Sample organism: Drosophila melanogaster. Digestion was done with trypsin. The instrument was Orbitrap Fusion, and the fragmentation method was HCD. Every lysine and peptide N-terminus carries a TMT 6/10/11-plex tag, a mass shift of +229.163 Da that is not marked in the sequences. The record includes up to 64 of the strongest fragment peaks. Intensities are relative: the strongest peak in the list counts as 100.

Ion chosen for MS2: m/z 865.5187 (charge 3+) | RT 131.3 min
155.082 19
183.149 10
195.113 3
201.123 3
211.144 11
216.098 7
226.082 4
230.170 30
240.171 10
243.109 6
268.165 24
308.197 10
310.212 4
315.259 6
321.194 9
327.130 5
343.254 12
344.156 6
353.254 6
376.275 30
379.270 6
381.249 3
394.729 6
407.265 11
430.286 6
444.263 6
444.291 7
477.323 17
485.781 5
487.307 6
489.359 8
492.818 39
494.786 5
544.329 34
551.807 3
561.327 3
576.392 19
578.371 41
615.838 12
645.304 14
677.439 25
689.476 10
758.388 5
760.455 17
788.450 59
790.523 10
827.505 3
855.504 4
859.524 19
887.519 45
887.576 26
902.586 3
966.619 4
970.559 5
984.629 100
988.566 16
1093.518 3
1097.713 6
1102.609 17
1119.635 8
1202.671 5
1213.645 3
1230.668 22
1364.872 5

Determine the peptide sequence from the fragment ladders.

The precursor m/z of 865.5187 at charge 3+ translates to a neutral mass of 2593.534 Da.

The y ions, taken from the C-terminus, build up from water plus a proton (19.018):
y1 376.275: +357.257 = K(+229.16)
y2 477.323: +101.048 = T
y3 578.371: +101.048 = T
y4 677.439: +99.068 = V
y5 790.523: +113.084 = L/I
y6 887.576: +97.053 = P
y7 984.629: +97.053 = P
y8 1097.713: +113.084 = L/I
y? 1364.872: +267.159 = a stretch of undetermined residues
Difference between MH+ and the last y ion: 1229.67 = a stretch of undetermined residues

b series (read from the N-terminus; start 1.007, a proton):
b1 343.254: +342.247 = L/I with the terminal +229.16
b2 430.286: +87.032 = S
b3 487.307: +57.021 = G
b4 544.329: +57.022 = G
b6 788.450: +244.121 = a gap (could be F + P, or L/I + M, in either order)
b7 887.519: +99.069 = V
b8 988.566: +101.047 = T
b9 1102.609: +114.043 = N
b10 1230.668: +128.059 = Q

Combined: LSGG<244.121>VTNQ<267.159>LPPLVTTK. These steps give only the mass of each gap. L = Leu or Ile.

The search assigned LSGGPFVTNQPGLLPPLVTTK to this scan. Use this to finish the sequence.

Gap 244.121 -> PF (244.121)
Gap 267.159 -> PGL (267.158)
Calculated mass 2593.525 Da; observed 2593.534 Da.

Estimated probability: 99%
Annotated peaks: GP internal = 155.082, LP-CO internal = 183.149, PP internal = 195.113, VT internal = 201.123, LP internal = 211.144, TN internal = 216.098, tag ion = 230.170, NQ internal = 243.109, PGL internal = 268.165, LPP internal = 308.197, PLV internal = 310.212, a1 = 315.259, b1 = 343.254, TNQ internal = 344.156, y1 = 376.275, PGLL internal = 381.249, PPLV internal = 407.265, b2 = 430.286, y6^2 = 444.291, y2 = 477.323, b3 = 487.307, y7^2 = 492.818, b4 = 544.329, y3 = 578.371, y4 = 677.439, a6 = 760.455, b6 = 788.450, y5 = 790.523, a7 = 859.524, b7 = 887.519, y6 = 887.576, y7-H2O = 966.619, b8-H2O = 970.559, y7 = 984.629, b8 = 988.566, y8 = 1097.713, b9 = 1102.609, a10 = 1202.671, b10-NH3 = 1213.645, b10 = 1230.668, y11 = 1364.872